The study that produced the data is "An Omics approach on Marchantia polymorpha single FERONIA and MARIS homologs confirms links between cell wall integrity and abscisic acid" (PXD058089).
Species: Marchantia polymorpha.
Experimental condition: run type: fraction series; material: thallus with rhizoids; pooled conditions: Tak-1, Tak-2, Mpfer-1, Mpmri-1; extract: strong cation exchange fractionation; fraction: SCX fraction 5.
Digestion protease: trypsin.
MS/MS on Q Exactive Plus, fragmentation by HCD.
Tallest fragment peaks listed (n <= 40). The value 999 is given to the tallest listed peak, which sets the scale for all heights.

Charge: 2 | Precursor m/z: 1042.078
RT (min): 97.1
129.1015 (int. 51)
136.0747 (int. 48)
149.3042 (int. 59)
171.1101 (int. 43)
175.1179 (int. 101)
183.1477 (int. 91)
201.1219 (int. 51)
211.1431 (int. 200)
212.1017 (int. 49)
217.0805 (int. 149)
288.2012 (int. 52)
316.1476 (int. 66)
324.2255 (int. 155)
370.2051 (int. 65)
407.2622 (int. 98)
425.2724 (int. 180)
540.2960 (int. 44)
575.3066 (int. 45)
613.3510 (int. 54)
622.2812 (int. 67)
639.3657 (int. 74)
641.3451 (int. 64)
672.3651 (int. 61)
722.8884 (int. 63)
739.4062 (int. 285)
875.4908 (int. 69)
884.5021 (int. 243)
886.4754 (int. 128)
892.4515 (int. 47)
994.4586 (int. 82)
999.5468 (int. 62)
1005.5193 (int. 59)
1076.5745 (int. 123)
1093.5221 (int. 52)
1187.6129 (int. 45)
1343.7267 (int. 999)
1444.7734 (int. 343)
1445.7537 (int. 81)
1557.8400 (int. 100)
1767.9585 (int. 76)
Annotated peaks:
* 175.1179 = y(1)
* 288.2012 = y(2)
* 575.3066 = y(5)
* 892.4515 = y(8)
* 1005.5193 = y(9)
* 1076.5745 = y(10)
* 1343.7267 = y(13)
* 672.3651 = y(13)²⁺
* 1444.7734 = y(14)
* 722.8884 = y(14)²⁺
* 1557.8400 = y(15)
* 884.5021 = y(17)²⁺
* 217.0805 = b(2)
* 316.1476 = b(3)
* 639.3657 = b(6)
* 875.4908 = y(17)-H2O²⁺
* 171.1101 = int GI
* 183.1477 = int PL-CO
* 211.1431 = int PL
* 324.2255 = int PLL
* 425.2724 = int PLLT
Call: SEVPLLTPGIAIMSVGTEIR (99%)
Modified residues: none
Monoisotopic mass: 2082.1395 Da
Stretches of unproven order: S1-E2, P4-L5, P8-I10, M13-V15, G16-E18